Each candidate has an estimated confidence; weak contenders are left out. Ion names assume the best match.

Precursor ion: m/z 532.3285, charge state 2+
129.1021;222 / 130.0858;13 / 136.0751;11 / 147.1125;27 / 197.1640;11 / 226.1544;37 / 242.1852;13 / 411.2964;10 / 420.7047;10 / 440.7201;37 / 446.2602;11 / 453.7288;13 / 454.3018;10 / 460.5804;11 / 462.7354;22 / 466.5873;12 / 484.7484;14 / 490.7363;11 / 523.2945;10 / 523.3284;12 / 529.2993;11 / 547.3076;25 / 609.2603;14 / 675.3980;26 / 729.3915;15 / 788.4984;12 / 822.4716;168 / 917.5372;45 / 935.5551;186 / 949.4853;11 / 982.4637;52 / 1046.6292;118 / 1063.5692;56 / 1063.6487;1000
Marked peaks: 147.1125 [y(1)] | 547.3076 [y(5)] | 675.3980 [y(6)] | 822.4716 [y(7)] | 935.5551 [y(8)] | 242.1852 [b(2)] | 788.4984 [b(7)] | 917.5372 [b(8)] | 129.1021 [y(1)-H2O] | 130.0858 [y(1)-NH3] | 529.2993 [y(5)-H2O] | 523.3284 [parent-H2O^2+] | 1063.6487 [parent]
Interpretation: KLFKLASEK
Reliability: secure, 99%
Modifications: none
Chemical formula: C50H86N12O13
Error: -1.2 ppm
Share of listed intensity explained: 78%
Bond coverage: 6 of 8
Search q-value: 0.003
Protein: Carnitine O-palmitoyltransferase 1, liver isoform (CPT1A, P50416)
Position in protein: 631-639
Species: Homo sapiens
Observed mass: 1062.642 Da

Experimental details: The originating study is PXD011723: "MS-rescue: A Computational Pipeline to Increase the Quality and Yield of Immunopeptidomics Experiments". This one is from Homo sapiens. Which protease was used? None; the peptides were measured undigested. The spectra were recorded on Orbitrap Fusion Lumos.